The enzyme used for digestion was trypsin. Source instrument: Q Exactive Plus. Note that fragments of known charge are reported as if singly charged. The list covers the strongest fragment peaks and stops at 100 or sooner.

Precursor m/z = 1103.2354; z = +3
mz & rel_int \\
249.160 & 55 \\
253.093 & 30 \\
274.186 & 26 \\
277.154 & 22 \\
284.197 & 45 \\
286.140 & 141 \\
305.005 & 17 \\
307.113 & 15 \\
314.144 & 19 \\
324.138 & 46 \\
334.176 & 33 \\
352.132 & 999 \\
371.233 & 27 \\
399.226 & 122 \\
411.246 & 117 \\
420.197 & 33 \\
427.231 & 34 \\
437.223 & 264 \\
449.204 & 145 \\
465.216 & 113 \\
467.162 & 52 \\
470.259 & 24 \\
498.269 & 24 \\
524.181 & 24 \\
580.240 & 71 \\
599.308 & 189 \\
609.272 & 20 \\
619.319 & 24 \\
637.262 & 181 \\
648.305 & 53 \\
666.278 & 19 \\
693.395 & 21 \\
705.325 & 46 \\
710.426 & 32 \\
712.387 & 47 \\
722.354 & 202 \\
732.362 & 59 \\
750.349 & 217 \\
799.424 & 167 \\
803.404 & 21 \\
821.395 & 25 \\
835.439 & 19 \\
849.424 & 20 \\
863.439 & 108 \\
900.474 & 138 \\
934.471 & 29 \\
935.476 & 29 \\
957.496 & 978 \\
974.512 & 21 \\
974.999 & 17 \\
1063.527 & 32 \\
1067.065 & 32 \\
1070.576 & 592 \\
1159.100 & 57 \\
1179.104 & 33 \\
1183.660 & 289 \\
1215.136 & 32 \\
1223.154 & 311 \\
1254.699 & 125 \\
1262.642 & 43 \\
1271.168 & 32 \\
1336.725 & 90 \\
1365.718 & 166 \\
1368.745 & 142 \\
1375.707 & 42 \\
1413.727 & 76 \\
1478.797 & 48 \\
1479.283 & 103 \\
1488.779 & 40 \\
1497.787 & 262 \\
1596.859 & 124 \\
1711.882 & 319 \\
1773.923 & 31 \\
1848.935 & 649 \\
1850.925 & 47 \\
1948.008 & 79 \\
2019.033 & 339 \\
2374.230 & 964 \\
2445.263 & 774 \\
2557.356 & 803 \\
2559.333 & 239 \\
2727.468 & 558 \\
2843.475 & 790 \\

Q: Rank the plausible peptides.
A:
1. MGYIDGLLAGNAIAVHDVENALLGTSLGMHVR	0.99

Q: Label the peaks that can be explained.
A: 249.160: int(YI-CO); 253.093: int(HD); 274.186: y(2); 277.154: int(YI); 284.197: int(GLL); 286.140: int(IDG); 314.144: int(AGNA); 324.138: a(3); 334.176: int(GYI); 352.132: b(3); 399.226: int(IDGL); 411.246: y(3); 437.223: a(4); 449.204: int(GYID); 465.216: b(4); 580.240: b(5); 599.308: y(5); 609.272: a(6); 637.262: b(6); 712.387: y(6); 722.354: a(7); 750.349: b(7); 799.424: y(7); 835.439: a(8); 863.439: b(8); 900.474: y(8); 934.471: b(9); 935.476: b(9) 13C; 957.496: y(9); 974.512: y(18) 2+; 1070.576: y(10); 1159.100: y(22) 2+; 1179.104: y(23)-NH3 2+; 1183.660: y(11); 1254.699: y(12); 1271.168: y(25)-NH3 2+; 1368.745: y(13); 1413.727: y(28)-NH3 2+; 1478.797: y(29) 2+; 1497.787: y(14); 1596.859: y(15); 1711.882: y(16); 1848.935: y(17); 1948.008: y(18); 2019.033: y(19); 2374.230: y(23); 2445.263: y(24); 2843.475: y(28)

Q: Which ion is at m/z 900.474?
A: The signal at m/z 900.474 corresponds to y(8), namely the last 8 residues (TSLGMHVR), charge 1+.

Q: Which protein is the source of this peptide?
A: Ornithine cyclodeaminase (NVIE_014030, A0A060HJE4), residues 230 to 261.

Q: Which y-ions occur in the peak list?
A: y2, y3, y5, y6, y7, y8, y9, y10, y11, y12, y13, y14, y15, y16, y17, y18, y19, y22, y23, y24, y28 and y29.

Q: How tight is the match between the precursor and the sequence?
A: By calculation the m/z is 1103.2357, which means an error of -0.3 ppm.